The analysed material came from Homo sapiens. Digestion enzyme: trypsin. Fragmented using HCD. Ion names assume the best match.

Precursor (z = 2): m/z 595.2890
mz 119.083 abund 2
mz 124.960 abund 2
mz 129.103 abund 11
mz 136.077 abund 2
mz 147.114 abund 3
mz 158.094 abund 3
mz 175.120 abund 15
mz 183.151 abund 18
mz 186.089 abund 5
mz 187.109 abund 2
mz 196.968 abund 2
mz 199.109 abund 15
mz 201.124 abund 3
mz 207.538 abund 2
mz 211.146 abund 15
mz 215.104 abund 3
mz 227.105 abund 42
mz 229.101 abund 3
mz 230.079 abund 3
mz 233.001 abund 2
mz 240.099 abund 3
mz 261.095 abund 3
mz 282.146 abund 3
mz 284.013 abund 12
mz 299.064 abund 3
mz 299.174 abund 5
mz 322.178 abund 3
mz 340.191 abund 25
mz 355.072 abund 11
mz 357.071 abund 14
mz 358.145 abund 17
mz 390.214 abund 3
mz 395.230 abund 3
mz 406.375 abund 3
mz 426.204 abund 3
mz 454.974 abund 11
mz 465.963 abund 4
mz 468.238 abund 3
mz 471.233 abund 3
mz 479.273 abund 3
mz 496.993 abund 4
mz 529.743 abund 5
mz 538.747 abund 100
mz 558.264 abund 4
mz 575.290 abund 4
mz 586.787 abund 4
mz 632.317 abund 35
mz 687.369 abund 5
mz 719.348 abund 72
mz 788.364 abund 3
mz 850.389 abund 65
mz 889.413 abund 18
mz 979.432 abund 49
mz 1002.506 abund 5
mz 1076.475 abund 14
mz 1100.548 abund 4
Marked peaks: 175.120 (y1 +R); 390.214 (y3 +TN); 575.290 (y5 +GQ); 632.317 (y6 +G); 719.348 (y7 +S); 850.389 (y8 +M); 979.432 (y9 +E); 1076.475 (y10 +P); 538.747 (y10(2+)); 211.146 (b2 +LP); 340.191 (b3 +E); 471.233 (b4 +M); 558.264 (b5 +S); 158.094 (y1-NH3); 529.743 (y10-H2O(2+)); 322.178 (b3-H2O); 183.151 (a2); 186.089 (int. GQ); 199.109 (int. PE-CO); 227.105 (int. PE); 358.145 (int. PEM)
Top candidate: LPEMSGGQTNR
Conf.: firm, 99%
Chemical formula: C47H80N16O18S | Intensity explained: 75% | Backbone bonds with an ion: 8 of 10 | Source protein: 1-phosphatidylinositol 3-phosphate 5-kinase (PIKFYVE, Q9Y2I7) | Location: 1718-1728